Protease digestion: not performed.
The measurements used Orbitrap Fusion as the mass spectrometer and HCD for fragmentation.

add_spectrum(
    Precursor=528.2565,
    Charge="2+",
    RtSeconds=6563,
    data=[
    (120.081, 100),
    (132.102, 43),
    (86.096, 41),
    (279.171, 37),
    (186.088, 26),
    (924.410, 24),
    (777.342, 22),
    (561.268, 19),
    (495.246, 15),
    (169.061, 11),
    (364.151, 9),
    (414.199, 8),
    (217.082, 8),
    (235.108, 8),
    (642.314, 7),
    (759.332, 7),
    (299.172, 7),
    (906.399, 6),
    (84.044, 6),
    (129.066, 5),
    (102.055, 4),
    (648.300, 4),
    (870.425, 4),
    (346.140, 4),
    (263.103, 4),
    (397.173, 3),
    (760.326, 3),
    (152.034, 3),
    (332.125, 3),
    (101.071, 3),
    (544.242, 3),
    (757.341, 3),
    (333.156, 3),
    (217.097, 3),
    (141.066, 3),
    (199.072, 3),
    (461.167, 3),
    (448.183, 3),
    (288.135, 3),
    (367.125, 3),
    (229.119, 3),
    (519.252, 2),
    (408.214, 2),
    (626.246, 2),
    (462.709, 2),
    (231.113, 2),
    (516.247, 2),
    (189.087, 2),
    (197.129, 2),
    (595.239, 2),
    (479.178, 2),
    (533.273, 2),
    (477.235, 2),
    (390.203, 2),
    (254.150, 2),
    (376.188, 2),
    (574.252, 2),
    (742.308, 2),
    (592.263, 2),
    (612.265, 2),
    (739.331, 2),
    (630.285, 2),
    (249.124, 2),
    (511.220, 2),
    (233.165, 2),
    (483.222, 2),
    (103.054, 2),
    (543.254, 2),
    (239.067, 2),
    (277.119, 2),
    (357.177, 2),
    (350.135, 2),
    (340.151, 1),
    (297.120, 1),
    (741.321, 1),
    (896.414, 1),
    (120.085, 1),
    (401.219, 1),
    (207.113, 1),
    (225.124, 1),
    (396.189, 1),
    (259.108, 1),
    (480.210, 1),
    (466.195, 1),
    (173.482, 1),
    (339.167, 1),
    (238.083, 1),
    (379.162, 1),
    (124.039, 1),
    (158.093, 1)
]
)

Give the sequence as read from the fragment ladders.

The precursor is at m/z 528.2565, its charge is 2+, and its neutral mass is 1054.498 Da.

y-ion ladder, read starting at the C-terminus, from H2O plus a proton (19.018):
y1 132.102: +113.084 = L/I
y2 279.171: +147.069 = F
y3 408.214: +129.043 = E
y4 495.246: +87.032 = S
y5 642.314: +147.068 = F
y6 757.341: +115.027 = D
y7 870.425: +113.084 = L/I
Mass difference, last y ion to MH+: 185.08 = possibly A + N, or G + Q (order not shown)

Take a proton (1.007) as the start and read the b series from the N-terminus:
b2 186.088: +185.081 = possibly A + N, or G + Q (order not shown)
b3 299.172: +113.084 = L/I
b4 414.199: +115.027 = D
b5 561.268: +147.069 = F
b6 648.300: +87.032 = S
b7 777.342: +129.042 = E
b8 924.410: +147.068 = F
Spacing between the final b ion and MH+ minus water: 113.09 = L/I

That gives (185.081 Da)LDFSEFL; these steps do not settle the rest. Leu and Ile weigh the same, so both are written L.

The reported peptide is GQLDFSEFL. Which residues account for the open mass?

Gap 185.081 -> GQ (185.080)
Peptide mass: 1054.497 Da (calculated).

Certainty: near certain, 99%
Assignments:
mz,ion
84.044,immonium E-H2O
86.096,immonium L/I
101.071,immonium Q
102.055,immonium E
120.081,immonium F
132.102,y1
158.093,a2
169.061,b2-NH3
186.088,b2
189.087,internal SE-CO
199.072,internal SE-H2O
207.113,internal FS-CO
217.082,internal SE
217.097,internal FS-H2O
229.119,internal LD
235.108,internal FS
249.124,internal EF-CO
259.108,internal EF-H2O
263.103,internal DF
277.119,internal EF
279.171,y2
299.172,b3
332.125,internal DFS-H2O
346.140,internal FSE-H2O
350.135,internal DFS
357.177,internal QLD
364.151,internal FSE
376.188,internal LDF
390.203,y3-H2O
396.189,b4-H2O
397.173,b4-NH3
408.214,y3
414.199,b4
477.235,y4-H2O
479.178,internal DFSE
495.246,y4
511.220,internal FSEF
519.252,p-H2O++
533.273,a5
543.254,b5-H2O
544.242,b5-NH3
561.268,b5
630.285,b6-H2O
642.314,y5
648.300,b6
739.331,y6-H2O
757.341,y6
759.332,b7-H2O
777.342,b7
870.425,y7
896.414,a8
906.399,b8-H2O
924.410,b8